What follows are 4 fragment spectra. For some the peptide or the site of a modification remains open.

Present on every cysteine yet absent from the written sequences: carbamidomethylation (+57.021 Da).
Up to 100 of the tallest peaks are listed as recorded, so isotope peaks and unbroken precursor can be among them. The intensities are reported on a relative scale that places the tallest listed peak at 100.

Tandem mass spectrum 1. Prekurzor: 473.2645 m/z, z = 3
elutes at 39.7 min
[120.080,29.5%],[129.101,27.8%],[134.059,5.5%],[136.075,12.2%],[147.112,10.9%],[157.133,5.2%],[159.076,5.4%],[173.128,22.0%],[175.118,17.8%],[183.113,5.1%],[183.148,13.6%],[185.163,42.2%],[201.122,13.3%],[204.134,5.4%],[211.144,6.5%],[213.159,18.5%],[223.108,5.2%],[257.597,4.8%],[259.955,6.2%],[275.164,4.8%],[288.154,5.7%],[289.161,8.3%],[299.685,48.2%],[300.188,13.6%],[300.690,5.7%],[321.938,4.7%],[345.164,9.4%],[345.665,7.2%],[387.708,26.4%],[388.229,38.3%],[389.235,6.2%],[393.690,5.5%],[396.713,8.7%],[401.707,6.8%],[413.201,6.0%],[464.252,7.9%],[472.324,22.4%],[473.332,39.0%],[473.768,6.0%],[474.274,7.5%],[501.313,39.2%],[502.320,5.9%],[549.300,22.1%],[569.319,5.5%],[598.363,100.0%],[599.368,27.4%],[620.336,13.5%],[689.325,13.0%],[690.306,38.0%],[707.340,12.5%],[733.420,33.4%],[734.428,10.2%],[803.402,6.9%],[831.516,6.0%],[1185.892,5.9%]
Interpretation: QSTKFDIPLVNR (99%)
PTMs: none
Precursor mass error: -0.6 ppm
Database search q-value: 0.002
Observed mass: 1416.772 Da
Residues the ladder does not order: Q1-D6
Assignments:
mz,ion
175.12,y1 +R
289.16,y2 +N
388.23,y3 +V
501.31,y4 +L
598.36,y5 +P
299.69,y5++
707.34,b6
689.33,b6-H2O
690.31,b6-NH3
345.16,b6-H2O++
803.40,b7-NH3
401.71,b7-H2O++
183.15,internal-IP-CO
185.16,internal-LV-CO
211.14,internal-IP
213.16,internal-LV
120.08,imm(F)
300.19,y5++ iso1
300.69,y5++ iso2
345.67,b6-H2O++ iso1
389.24,y3 iso1
502.32,y4 iso1
599.37,y5 iso1

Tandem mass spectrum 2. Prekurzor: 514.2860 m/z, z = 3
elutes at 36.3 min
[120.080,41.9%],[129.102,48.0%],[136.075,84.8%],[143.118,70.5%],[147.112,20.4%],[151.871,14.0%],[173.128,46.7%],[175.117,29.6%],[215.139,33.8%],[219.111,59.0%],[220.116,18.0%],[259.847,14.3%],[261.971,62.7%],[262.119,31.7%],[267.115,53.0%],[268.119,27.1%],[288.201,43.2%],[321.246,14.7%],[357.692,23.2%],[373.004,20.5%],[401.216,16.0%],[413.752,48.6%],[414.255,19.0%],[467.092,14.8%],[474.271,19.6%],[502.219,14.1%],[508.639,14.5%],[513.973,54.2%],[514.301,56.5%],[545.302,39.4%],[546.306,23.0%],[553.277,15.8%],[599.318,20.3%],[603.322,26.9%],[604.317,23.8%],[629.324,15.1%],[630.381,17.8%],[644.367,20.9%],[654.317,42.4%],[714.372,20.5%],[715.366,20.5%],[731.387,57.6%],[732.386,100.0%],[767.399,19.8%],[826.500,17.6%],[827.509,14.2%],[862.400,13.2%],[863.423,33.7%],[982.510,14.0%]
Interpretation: not identified
Observed mass: 1539.836 Da

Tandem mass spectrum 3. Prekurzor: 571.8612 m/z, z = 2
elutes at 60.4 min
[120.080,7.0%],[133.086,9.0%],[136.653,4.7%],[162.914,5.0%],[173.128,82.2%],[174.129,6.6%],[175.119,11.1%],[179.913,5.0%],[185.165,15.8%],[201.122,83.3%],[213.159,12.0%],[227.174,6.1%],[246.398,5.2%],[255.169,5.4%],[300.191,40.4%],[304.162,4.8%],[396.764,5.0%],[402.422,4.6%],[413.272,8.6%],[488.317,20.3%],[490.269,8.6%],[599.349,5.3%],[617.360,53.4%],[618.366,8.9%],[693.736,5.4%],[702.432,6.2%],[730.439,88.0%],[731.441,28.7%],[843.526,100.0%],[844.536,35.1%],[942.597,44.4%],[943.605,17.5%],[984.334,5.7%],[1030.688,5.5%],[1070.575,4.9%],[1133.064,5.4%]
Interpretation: SLVLLESIIR (98%)
PTMs: none
Precursor mass error: +0.7 ppm
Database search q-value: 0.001
Observed mass: 1141.708 Da
Residues the ladder does not order: S1-L2, S7-I9
Assignments:
mz,ion
175.12,y1 +R
488.32,y4 +SII
617.36,y5 +E
730.44,y6 +L
843.53,y7 +L
942.60,y8 +V
201.12,b2 +SL
300.19,b3 +V
413.27,b4 +L
599.35,y5-H2O
173.13,a2
185.17,internal-LV-CO
213.16,internal-LV
227.17,internal-LL
174.13,a2 iso1
618.37,y5 iso1
731.44,y6 iso1
844.54,y7 iso1
943.61,y8 iso1

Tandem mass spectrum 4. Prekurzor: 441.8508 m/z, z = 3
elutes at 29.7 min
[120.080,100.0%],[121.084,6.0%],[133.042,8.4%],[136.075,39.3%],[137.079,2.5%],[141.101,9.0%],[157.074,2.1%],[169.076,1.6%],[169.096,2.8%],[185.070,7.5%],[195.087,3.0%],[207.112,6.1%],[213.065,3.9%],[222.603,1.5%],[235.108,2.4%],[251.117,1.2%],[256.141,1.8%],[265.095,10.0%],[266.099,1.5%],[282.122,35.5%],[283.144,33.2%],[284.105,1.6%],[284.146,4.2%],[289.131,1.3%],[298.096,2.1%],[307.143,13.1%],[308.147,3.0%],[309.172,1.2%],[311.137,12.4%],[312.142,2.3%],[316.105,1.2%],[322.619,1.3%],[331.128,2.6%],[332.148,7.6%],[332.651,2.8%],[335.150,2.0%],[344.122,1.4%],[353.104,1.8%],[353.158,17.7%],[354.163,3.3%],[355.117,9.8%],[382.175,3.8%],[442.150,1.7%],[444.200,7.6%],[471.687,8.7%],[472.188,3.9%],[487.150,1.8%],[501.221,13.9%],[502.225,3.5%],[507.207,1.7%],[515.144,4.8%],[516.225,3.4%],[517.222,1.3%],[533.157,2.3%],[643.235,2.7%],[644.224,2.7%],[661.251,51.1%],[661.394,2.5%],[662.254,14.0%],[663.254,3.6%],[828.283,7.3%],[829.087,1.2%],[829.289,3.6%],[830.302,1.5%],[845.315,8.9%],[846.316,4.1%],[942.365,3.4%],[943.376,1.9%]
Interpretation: no peptide assigned
Observed mass: 1322.531 Da

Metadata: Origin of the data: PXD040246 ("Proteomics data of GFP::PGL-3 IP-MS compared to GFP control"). Taxon: Caenorhabditis elegans. The proteins were cleaved with trypsin. Tandem mass spectra were obtained on Orbitrap Exploris 480 by means of HCD fragmentation.